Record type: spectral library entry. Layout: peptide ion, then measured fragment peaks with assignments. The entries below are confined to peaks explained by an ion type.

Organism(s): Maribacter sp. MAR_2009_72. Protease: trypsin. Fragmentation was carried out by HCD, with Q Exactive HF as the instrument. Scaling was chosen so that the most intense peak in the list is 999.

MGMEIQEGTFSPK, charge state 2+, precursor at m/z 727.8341
101.071 141 imm(Q)
104.053 999 imm(M)
129.102 356 y1-18
130.086 141 y1-17
147.113 271 y1
159.076 517 internal-GT
161.074 203 a2
189.069 729 b2
226.155 146 y2-18
244.166 620 y2
261.091 393 internal-ME
315.131 214 internal-QEG
318.112 420 internal-GME
320.110 422 b3
331.197 351 y3
421.158 151 a4
449.152 481 b4
478.269 138 y4
636.336 517 y6
719.322 254 precursor-17(2+)
765.378 643 y7
875.432 167 y8-18
876.411 490 y8-17
893.437 876 y8
1006.520 792 y9
1135.561 444 y10
1323.628 220 y12
Probability: 99%

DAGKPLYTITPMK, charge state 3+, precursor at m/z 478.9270
104.053 80 imm(M)
129.102 918 y1-18
130.086 142 y1-17
136.076 891 imm(Y)
147.112 303 y1
159.076 999 a2
171.113 104 internal-TP-28
183.149 260 internal-PL-28
186.123 220 internal-GK
187.071 327 b2
187.144 253 internal-TI-28
199.107 62 internal-TP
201.105 166 internal-PM-28
211.144 204 internal-PL
215.139 115 internal-TI
229.100 116 internal-PM
278.154 162 y2
354.176 43 b4-18
357.194 63 y3-18
374.205 120 internal-PLY
375.206 992 y3
458.242 102 y4-18
475.253 64 y8-17(2+)
476.254 543 y4
523.292 119 y9-18(2+)
532.298 63 y9(2+)
564.317 52 b6-18
571.328 51 y5-18
582.324 260 b6
589.336 184 y5
690.384 365 y6
745.386 123 b7
828.420 60 b8-18
835.439 74 y7-18
846.431 57 b8
853.450 214 y7
966.530 55 y8
1063.577 171 y9
Probability: 99%